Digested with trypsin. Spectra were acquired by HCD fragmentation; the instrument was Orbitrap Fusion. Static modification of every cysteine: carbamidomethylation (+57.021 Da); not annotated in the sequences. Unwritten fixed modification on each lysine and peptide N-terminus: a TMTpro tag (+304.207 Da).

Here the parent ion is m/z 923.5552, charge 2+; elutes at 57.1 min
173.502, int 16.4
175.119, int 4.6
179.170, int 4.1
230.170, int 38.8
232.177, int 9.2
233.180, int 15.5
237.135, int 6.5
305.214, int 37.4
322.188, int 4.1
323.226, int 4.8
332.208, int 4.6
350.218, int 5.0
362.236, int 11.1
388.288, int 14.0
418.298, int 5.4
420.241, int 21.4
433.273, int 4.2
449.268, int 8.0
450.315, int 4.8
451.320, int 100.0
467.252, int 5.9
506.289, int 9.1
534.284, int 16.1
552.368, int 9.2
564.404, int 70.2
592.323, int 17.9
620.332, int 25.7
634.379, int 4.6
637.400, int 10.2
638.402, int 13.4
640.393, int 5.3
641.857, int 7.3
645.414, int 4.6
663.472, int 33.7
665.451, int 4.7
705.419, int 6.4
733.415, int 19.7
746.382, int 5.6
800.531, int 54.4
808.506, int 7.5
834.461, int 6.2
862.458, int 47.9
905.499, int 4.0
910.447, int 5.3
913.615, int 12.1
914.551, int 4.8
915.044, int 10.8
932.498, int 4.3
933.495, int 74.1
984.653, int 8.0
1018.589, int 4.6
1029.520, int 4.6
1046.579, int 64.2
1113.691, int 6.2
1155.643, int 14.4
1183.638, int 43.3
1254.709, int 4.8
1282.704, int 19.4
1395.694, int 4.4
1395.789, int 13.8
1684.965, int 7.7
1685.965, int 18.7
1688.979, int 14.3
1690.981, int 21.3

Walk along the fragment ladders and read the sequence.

For precursor m/z 923.5552 and charge 2+: neutral mass 1845.096 Da.

Starting from water plus a proton (19.018), the y series reads from the C-terminus:
y1 451.320: +432.302 = K(+304.21)
y2 564.404: +113.084 = L/I
y3 663.472: +99.068 = V
y4 800.531: +137.059 = H
y5 913.615: +113.084 = L/I
y6 984.653: +71.038 = A
y7 1113.691: +129.038 = E
From the last y ion up to MH+: 732.41 = an unresolved gap

b-ion ladder, read starting at the N-terminus, from a single proton (1.007):
b1 362.236: +361.229 = G with the terminal +304.21
b2 449.268: +87.032 = S
b3 506.289: +57.021 = G
b4 620.332: +114.043 = N
b5 733.415: +113.083 = L/I
b6 862.458: +129.043 = E
b7 933.495: +71.037 = A
b8 1046.579: +113.084 = L/I
b9 1183.638: +137.059 = H
b10 1282.704: +99.066 = V
b11 1395.789: +113.085 = L/I
Gap from the last b ion to MH+ - H2O: 432.30 = K(+304.21)

The matched peptide is GSGNLEAIHVIK, calculated mass 1845.097 Da. The ladders do not distinguish L from I.

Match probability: 0.99
Fragment assignments: 237.135 [int HV]; 305.214 [tag ion]; 322.188 [int AIH]; 350.218 [int IHV]; 362.236 [b1]; 449.268 [b2]; 451.320 [y1]; 506.289 [b3]; 564.404 [y2]; 592.323 [b9 2+]; 620.332 [b4]; 641.857 [b10 2+]; 663.472 [y3]; 705.419 [a5]; 733.415 [b5]; 800.531 [y4]; 834.461 [a6]; 862.458 [b6]; 905.499 [a7]; 913.615 [y5]; 914.551 [precursor-H2O 2+]; 915.044 [precursor-NH3 2+]; 933.495 [b7]; 984.653 [y6]; 1018.589 [a8]; 1046.579 [b8]; 1113.691 [y7]; 1155.643 [a9]; 1183.638 [b9]; 1254.709 [a10]; 1282.704 [b10]; 1395.789 [b11]